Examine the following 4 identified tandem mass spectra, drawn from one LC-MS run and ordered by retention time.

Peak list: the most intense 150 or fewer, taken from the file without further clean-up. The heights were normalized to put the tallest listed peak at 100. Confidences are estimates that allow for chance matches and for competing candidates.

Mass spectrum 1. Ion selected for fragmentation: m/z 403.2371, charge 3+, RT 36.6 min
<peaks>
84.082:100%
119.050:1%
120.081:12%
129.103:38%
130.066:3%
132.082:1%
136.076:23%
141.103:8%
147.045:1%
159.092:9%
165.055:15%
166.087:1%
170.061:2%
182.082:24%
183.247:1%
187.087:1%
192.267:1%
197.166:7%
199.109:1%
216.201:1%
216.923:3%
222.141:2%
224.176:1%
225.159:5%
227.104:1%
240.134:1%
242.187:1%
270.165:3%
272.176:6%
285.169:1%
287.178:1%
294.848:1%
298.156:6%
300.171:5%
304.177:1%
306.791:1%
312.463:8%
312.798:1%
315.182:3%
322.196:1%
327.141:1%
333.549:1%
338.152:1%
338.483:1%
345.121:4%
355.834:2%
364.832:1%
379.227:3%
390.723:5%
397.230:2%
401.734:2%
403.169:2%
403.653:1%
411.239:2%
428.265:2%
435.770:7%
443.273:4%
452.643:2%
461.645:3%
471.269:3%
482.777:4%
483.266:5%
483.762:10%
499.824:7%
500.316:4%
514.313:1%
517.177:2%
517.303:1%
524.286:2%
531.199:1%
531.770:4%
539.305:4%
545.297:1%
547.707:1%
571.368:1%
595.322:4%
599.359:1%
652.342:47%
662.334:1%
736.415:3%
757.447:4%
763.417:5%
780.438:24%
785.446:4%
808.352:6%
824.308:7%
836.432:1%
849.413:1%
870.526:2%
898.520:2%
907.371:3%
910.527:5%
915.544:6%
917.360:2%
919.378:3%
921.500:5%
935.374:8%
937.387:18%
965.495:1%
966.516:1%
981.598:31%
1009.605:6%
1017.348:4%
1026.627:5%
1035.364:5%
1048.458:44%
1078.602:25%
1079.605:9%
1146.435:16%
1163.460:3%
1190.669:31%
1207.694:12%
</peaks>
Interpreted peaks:
182.082 → y1 +Y
524.286 → y4 +RSV
595.322 → y5 +A
652.342 → y6 +G
780.438 → y7 +K
390.723 → y7 2+
966.516 → y8 +W
483.762 → y8 2+
242.187 → b2 +KL
428.265 → b3 +W
1026.627 → b9
763.417 → y7-NH3
224.176 → b2-H2O
225.159 → b2-NH3
411.239 → b3-NH3
910.527 → b8-NH3
1009.605 → b9-NH3
397.230 → precursor-H2O 3+
1207.694 → precursor
285.169 → internal GAR
84.082 → immonium K-NH3
136.076 → immonium Y
159.092 → immonium W
Best candidate: KLWKGARSVY
Chance of being right: 0.99
Alternative assignments: none found
Mods: none
Monoisotopic mass: 1206.6873 Da
Bonds covered: 6 of 9

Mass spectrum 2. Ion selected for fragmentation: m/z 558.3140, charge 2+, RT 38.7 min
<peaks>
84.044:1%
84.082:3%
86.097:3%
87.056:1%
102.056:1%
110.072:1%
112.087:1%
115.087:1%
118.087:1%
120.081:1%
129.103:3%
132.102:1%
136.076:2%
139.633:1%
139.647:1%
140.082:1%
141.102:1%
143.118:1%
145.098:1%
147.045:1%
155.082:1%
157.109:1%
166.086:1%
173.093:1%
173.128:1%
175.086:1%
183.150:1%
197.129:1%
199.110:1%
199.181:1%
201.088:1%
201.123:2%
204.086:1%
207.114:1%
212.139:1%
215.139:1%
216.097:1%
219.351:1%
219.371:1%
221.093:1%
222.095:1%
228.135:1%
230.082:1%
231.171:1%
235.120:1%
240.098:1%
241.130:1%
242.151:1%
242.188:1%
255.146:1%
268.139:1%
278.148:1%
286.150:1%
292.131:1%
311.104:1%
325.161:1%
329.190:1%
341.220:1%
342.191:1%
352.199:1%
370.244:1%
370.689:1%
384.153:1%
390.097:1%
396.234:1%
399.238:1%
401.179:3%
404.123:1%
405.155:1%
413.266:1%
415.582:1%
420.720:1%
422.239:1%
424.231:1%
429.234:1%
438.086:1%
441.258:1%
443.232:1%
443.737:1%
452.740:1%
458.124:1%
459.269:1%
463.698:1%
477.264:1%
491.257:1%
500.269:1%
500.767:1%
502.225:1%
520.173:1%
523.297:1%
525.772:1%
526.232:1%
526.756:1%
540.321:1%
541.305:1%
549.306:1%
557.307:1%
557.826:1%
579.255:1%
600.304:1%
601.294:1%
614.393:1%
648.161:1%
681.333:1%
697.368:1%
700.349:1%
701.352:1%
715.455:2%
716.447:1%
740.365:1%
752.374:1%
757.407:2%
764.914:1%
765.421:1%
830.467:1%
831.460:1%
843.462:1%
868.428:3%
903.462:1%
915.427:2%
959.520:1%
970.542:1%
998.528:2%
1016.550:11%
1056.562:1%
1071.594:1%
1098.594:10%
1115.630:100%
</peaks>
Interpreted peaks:
118.087 → y1 +V
231.171 → y2 +I
614.393 → y5 +VRQ
715.455 → y6 +T
830.467 → y7 +D
959.520 → y8 +E
286.150 → b2 +RE
401.179 → b3 +D
502.225 → b4 +T
601.294 → b5 +V
757.407 → b6 +R
443.232 → b7 2+ +Q
998.528 → b8 +I
341.220 → y3-H2O
268.139 → b2-H2O
384.153 → b3-NH3
740.365 → b6-NH3
370.689 → b6-NH3 2+
868.428 → b7-NH3
491.257 → b8-NH3 2+
970.542 → a8
549.306 → precursor-H2O 2+
84.044 → immonium E-H2O
86.097 → immonium L/I
102.056 → immonium E
112.087 → immonium R-NH3
443.737 → b7 2+ iso1
Best candidate: REDTVRQIV
Chance of being right: 0.90
Alternative assignments: none found
Mods: none
Monoisotopic mass: 1114.6095 Da
Bonds covered: 8 of 8

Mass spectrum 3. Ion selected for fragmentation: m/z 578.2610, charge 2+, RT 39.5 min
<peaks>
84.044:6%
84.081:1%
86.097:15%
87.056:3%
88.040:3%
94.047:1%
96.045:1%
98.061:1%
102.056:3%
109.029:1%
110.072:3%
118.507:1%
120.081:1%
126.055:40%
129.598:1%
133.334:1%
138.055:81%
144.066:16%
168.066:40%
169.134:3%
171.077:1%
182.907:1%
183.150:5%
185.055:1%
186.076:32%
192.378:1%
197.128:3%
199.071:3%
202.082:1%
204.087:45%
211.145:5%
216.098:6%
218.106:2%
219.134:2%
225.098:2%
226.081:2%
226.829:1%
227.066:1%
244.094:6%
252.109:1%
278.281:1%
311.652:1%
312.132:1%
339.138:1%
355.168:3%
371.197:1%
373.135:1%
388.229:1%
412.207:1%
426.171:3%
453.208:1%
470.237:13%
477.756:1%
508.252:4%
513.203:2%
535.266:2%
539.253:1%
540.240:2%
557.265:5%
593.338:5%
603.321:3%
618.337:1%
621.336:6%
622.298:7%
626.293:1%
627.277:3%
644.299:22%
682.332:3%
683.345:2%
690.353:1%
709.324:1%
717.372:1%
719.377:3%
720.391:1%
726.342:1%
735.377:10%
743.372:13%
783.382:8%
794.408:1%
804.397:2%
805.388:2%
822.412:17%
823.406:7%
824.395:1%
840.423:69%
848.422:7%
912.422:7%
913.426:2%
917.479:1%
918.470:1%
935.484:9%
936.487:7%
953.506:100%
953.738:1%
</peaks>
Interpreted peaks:
388.229 → y3 +NRV
535.266 → y4 +M(ox)
682.332 → y5 +F
783.382 → y6 +T
912.422 → y7 +E
244.094 → b2 +NE
373.135 → b3 +E
618.337 → y5-CH4SO
848.422 → y7-CH4SO
226.081 → b2-H2O
227.066 → b2-NH3
87.056 → a1
216.098 → a2
84.044 → immonium E-H2O
102.056 → immonium E
120.081 → immonium F
913.426 → y7 iso1
Best candidate: NEETFM(ox)NRV
Chance of being right: 0.90
Alternative assignments: none found
Mods: oxidation on M6
Monoisotopic mass: 1154.5026 Da
Bonds covered: 5 of 8

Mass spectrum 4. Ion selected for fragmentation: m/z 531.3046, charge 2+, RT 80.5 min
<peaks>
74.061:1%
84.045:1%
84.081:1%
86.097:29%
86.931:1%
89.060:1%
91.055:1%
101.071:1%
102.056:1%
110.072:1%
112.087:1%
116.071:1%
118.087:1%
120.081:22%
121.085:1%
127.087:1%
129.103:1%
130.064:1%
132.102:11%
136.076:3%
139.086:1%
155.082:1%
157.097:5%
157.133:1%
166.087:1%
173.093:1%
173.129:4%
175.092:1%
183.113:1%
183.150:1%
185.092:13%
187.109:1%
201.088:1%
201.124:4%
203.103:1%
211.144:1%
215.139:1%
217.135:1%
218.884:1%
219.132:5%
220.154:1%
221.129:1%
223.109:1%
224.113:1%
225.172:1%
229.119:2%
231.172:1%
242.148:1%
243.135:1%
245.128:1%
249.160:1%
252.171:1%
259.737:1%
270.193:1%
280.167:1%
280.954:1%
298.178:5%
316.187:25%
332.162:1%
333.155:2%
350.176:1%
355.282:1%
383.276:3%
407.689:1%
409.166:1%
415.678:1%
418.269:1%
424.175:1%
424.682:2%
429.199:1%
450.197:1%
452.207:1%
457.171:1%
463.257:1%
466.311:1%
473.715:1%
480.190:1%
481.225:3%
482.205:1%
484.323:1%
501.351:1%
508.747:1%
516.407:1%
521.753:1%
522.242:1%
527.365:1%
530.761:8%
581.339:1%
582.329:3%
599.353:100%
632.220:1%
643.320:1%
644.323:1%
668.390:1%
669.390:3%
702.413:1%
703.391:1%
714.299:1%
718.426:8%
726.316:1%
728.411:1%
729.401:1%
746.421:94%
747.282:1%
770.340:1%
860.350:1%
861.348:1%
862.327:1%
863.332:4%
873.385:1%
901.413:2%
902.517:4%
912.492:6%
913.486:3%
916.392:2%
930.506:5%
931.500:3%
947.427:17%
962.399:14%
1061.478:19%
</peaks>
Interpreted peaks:
132.102 → y1 +L
219.132 → y2 +S
316.187 → y3 +P
463.257 → y4 +F
270.193 → b2 +RI
383.276 → b3 +I
484.323 → b4 +T
599.353 → b5 +D
746.421 → b6 +F
930.506 → b8 +PS
201.124 → y2-H2O
298.178 → y3-H2O
466.311 → b4-H2O
581.339 → b5-H2O
582.329 → b5-NH3
728.411 → b6-H2O
729.401 → b6-NH3
912.492 → b8-H2O
355.282 → a3
718.426 → a6
902.517 → a8
157.097 → internal PS-CO
185.092 → internal PS
215.139 → internal IT
217.135 → internal FP-CO
245.128 → internal FP
332.162 → internal FPS
74.061 → immonium T
86.097 → immonium L/I
112.087 → immonium R-NH3
120.081 → immonium F
121.085 → immonium F iso1
Best candidate: RIITDFPSL
Chance of being right: 0.99
Alternative assignments: none found
Mods: none
Monoisotopic mass: 1060.5917 Da
Bonds covered: 7 of 8

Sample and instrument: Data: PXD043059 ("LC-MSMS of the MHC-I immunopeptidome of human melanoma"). Sample source (organism): Homo sapiens. Sample conditions: extract: MHC class I immunoprecipitated peptides. The workflow contained no protease digestion step. The data come from orbitrap.